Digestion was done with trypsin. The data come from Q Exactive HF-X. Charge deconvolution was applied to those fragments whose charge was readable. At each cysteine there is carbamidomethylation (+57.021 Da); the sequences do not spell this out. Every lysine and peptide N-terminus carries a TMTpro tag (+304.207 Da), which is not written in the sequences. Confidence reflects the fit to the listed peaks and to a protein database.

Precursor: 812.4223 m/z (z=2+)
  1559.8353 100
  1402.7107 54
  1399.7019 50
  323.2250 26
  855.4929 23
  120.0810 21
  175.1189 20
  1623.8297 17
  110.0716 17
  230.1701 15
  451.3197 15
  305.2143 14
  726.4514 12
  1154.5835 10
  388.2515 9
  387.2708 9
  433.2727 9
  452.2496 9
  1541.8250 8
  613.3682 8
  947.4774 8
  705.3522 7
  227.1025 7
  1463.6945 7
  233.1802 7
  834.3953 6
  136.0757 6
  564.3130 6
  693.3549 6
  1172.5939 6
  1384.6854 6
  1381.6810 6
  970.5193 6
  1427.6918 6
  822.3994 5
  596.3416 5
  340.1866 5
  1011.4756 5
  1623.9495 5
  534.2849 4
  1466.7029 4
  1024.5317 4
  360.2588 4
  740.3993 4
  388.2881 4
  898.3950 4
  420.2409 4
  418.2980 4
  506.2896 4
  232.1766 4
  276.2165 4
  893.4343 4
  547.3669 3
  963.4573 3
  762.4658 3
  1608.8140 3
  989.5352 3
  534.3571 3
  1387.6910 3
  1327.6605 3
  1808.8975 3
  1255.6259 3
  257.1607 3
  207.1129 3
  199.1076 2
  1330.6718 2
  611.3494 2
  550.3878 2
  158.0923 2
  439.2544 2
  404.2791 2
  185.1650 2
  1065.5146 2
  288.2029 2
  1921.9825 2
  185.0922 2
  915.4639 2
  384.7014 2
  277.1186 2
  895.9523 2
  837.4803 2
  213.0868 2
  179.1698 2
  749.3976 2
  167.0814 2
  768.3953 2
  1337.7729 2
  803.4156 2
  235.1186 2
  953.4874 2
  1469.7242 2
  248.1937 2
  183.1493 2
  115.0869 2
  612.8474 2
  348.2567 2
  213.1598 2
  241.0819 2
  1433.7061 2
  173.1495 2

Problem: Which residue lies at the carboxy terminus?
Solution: Residue: arginine (R).

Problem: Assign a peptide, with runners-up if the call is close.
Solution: M[Oxidation]W[Oxidation]DELPEIVR [0.90]

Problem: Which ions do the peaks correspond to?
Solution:
175.1189  y1
387.2708  y3
613.3682  y5
726.4514  y6
855.4929  y7
970.5193  y8
1172.5939  y9
452.2496  b1
898.3950  b4
1011.4756  b5
158.0923  y1-NH3
257.1607  y2-NH3
596.3416  y5-NH3
837.4803  y7-H2O
953.4874  y8-NH3
1154.5835  y9-H2O
705.3522  b3-CH4SO
834.3953  b4-CH4SO
947.4774  b5-CH4SO
803.4156  precursor-H2O²⁺
1623.8297  precursor
305.2143  cleaved tag

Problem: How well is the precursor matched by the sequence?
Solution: By calculation the m/z is 812.4222, which means an error of +0.1 ppm.

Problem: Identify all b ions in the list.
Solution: b1, b4 and b5.

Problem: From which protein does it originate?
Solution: D-beta-hydroxybutyrate dehydrogenase, mitochondrial (BDH1, A0A9F5JFF0), residues 265 to 274.